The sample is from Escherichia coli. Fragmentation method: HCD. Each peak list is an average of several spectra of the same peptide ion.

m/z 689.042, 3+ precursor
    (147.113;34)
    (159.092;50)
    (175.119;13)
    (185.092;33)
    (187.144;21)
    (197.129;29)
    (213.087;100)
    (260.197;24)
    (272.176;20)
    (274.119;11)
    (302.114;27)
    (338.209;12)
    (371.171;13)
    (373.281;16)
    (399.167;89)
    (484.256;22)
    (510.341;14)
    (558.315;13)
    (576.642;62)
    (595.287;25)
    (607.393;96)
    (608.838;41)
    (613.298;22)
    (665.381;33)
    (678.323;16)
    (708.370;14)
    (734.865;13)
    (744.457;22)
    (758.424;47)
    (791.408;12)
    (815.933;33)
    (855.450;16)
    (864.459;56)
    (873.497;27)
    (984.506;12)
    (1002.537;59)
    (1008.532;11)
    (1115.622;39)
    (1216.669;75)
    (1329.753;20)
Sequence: Q[-17.0265]ILPDWLTIEEHPHLLK
Confidence in the match: confident, 99%
Other candidates: none
Modified residues: cyclisation to pyroglutamate on Q1; Matched intensity: 85%; Backbone bonds with an ion: 14 of 16; Protein: Metalloprotease PmbA (pmbA, P0AFK0); Protein positions: 283-299; Taxon: Escherichia coli; Residues the ladder does not order: Q1-L3
Fragment matches:
| m/z | ion |
|---|---|
| 147.113 | y1 |
| 260.197 | y2 |
| 373.281 | y3 |
| 187.144 | y3^2 |
| 510.341 | y4 |
| 607.393 | y5 |
| 744.457 | y6 |
| 873.497 | y7 |
| 1002.537 | y8 |
| 1115.622 | y9 |
| 558.315 | y9^2 |
| 1216.669 | y10 |
| 608.838 | y10^2 |
| 1329.753 | y11 |
| 665.381 | y11^2 |
| 758.424 | y12^2 |
| 815.933 | y13^2 |
| 864.459 | y14^2 |
| 576.642 | y14^3 |
| 338.209 | b3 |
| 197.129 | a2 |
| 185.092 | PD-28 internal |
| 213.087 | PD internal |
| 274.119 | DW-28 internal |
| 302.114 | DW internal |
| 399.167 | PDW internal |
| 613.298 | PDWLT internal |
| 159.092 | immonium W |